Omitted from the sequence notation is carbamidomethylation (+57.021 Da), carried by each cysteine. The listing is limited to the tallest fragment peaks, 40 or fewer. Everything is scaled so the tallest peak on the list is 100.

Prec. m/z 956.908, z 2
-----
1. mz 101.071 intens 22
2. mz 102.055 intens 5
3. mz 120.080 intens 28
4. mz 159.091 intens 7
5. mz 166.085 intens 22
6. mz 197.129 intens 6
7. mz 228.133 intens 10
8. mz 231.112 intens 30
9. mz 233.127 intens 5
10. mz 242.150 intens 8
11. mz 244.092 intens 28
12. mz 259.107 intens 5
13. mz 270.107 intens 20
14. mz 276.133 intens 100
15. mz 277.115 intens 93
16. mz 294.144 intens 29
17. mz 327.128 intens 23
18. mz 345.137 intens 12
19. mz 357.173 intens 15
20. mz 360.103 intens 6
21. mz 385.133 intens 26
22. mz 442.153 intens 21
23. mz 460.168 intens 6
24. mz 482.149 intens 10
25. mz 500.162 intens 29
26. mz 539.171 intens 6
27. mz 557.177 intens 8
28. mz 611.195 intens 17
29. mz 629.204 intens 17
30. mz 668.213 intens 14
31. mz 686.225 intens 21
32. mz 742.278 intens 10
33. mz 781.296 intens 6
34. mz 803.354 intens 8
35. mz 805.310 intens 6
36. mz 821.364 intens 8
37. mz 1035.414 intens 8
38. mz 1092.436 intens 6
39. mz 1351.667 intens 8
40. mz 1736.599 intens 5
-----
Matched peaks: [(101.071, "immonium Q"), (102.055, "immonium E"), (120.080, "immonium F"), (166.085, "y1+"), (228.133, "b2+"), (270.107, "internal PGD"), (276.133, "y2-H2O+"), (277.115, "y2-NH3+"), (294.144, "y2+"), (327.128, "internal GPGD"), (345.137, "internal NET"), (357.173, "b3+"), (360.103, "internal DDE"), (385.133, "internal PGDD"), (460.168, "internal NETD"), (500.162, "internal PGDDD"), (629.204, "internal PGDDDE"), (803.354, "b7-H2O+"), (821.364, "b7+"), (1035.414, "y9+"), (1092.436, "y10+")]
Ranked matches:
- INETDTFGPGDDDEIQF - high, 90%
Modifications: none
Calculated monoisotopic mass: 1911.8010 Da
Explained intensity: 69%
Neutral mass: 1911.801 Da
Stretches of unproven order: I1-N2, T4-F7, P9-I15

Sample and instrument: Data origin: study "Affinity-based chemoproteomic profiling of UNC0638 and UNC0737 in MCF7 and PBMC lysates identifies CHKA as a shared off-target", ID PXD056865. Sample origin: Homo sapiens. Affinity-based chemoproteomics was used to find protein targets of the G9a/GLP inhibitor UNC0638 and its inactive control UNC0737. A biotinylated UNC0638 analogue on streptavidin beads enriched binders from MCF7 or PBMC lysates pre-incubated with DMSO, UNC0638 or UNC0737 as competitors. Recorded for this sample: strain: peripheral blood mononuclear cells; material: whole cell lysate; extract: affinity pull-down on immobilised UNC0965 (biotinylated UNC0638). Cleavage enzyme: trypsin. Data were collected on Q Exactive. Multiply charged fragments may be listed at their singly charged m/z, since the data were charge-deconvoluted.